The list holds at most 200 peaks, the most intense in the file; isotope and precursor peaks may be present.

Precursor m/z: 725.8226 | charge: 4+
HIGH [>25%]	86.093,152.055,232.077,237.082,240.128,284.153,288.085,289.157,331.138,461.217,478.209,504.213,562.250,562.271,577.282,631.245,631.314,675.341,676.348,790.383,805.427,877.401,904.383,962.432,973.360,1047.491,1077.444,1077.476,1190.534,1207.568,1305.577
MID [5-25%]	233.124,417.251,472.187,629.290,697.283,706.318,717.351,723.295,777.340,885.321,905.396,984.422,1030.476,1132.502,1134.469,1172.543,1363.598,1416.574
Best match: C[Carbamidomethyl]AVFVVEQNC[Carbamidomethyl]PYQDIDGDDLTGDNR (confidence 0.99)
Modifications: carbamidomethylation on C1 and carbamidomethylation on C10
Calculated mass: 2899.2389 Da
Backbone bonds with an ion: 16 of 24
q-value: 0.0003
Protein's organism: Escherichia coli
Labelled peaks: 232.077 b2+, 288.085 int(DGD), 289.157 y2+, 331.138 b3+, 417.251 int(AVFV), 461.217 y4+, 478.209 b4+, 504.213 int(PYQD), 562.250 y5+, 577.282 b5+, 675.341 y6+, 676.348 b6+, 790.383 y7+, 962.432 y9+, 984.422 y17++, 1030.476 b9-NH3+, 1047.491 b9+, 1077.444 y10+, 1172.543 y11-H2O+, 1190.534 y11+, 1305.577 y12+, 1416.574 y13-NH3+

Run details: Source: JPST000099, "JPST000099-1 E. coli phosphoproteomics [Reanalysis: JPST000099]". This sample is of Escherichia coli origin. Sample details: extract: phosphopeptide enrichment. Proteolytic enzyme: trypsin. Analysis was carried out on TripleTOF 5600.